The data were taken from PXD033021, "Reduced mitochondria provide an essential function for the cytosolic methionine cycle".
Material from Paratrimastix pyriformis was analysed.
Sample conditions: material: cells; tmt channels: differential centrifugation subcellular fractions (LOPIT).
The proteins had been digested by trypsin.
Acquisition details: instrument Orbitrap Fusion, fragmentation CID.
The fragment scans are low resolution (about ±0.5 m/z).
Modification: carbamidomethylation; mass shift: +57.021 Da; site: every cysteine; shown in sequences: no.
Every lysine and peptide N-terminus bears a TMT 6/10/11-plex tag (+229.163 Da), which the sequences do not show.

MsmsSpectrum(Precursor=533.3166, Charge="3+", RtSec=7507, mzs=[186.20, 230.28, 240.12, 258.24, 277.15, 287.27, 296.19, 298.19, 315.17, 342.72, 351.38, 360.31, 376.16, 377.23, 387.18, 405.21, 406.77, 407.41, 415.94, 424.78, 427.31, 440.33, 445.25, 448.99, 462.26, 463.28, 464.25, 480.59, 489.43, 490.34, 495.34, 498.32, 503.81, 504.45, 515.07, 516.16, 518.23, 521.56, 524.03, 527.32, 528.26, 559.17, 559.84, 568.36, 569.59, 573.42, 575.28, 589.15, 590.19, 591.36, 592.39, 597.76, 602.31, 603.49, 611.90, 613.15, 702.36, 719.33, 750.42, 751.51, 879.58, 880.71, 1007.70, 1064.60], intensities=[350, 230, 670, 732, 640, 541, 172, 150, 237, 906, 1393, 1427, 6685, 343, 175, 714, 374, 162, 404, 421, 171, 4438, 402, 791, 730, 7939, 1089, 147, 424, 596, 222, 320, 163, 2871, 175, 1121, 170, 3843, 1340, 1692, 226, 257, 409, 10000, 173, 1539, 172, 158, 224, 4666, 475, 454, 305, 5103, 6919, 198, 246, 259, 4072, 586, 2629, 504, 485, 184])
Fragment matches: 376.16 [y1]; 463.28 [y2]; 591.36 [y4]; 719.33 [y5]; 360.31 [y5++]; 424.78 [y6++]; 498.32 [y7++]; 490.34 [b2]; 603.49 [b3]; 750.42 [b4]; 879.58 [b5]; 440.33 [b5++]; 1007.70 [b6]; 504.45 [b6++]; 1064.60 [b7]; 568.36 [b8++]; 611.90 [b9++]; 445.25 [y2-H2O]; 516.16 [y3-H2O]; 573.42 [y4-H2O]; 351.38 [y5-H2O++]; 495.34 [b6-H2O++]; 524.03 [b7-H2O++]; 315.17 [a1]; 462.26 [a2]; 527.32 [p-H2O+++]; 377.23 [y1 M+1]; 464.25 [y2 M+1]; 592.39 [y4 M+1]; 751.51 [b4 M+1]; 880.71 [b5 M+1]
Call: LFIFEQGASK
Probability: 0.99
PTMs: only the fixed ones
Matched intensity: 83%
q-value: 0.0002
Precursor neutral mass: 1596.928 Da